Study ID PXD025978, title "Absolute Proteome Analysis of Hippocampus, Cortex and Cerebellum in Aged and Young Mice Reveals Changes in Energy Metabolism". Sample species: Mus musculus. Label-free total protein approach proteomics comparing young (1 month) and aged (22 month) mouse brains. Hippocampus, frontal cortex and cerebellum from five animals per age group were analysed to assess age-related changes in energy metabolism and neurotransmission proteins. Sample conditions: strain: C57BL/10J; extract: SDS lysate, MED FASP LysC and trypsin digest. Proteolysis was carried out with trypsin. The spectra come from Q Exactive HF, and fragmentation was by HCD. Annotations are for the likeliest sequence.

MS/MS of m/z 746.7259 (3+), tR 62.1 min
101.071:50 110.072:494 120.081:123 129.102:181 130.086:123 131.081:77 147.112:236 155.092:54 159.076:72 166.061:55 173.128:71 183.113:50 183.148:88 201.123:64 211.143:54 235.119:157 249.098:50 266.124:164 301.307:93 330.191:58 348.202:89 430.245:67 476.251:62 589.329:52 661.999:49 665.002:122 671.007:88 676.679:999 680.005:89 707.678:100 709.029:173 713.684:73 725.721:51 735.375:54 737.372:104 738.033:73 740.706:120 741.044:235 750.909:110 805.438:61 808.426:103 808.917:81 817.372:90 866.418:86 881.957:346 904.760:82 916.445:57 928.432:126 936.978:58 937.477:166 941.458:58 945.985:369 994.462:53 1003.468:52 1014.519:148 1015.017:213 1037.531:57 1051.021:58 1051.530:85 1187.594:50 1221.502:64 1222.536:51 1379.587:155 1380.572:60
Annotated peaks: y1 +K (147.11) | y5 (476.25) | y6 +L (589.33) | y15++ (750.91) | y16++ +D (808.43) | y18++ +QF (945.99) | y19++ +H (1014.52) | y19+++ (676.68) | y20+++ +P (709.03) | b2 +LP (211.14) | b3 +H (348.20) | b16++ (881.96) | y1-H2O (129.10) | y1-NH3 (130.09) | y18-H2O++ (936.98) | y18-NH3++ (937.48) | b3-H2O (330.19) | b20-H2O++ (1037.53) | a2 (183.15) | prec-NH3+++ (741.04) | immonium Q (101.07) | immonium H (110.07) | immonium F (120.08) | y19++ isotope (1015.02)
Shortlist:
  LPHQFDTLVGERGAQLSGGQK [0.90]
Mods: none
Share of listed intensity explained: 59%
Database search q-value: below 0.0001
Measured neutral mass: 2237.156 Da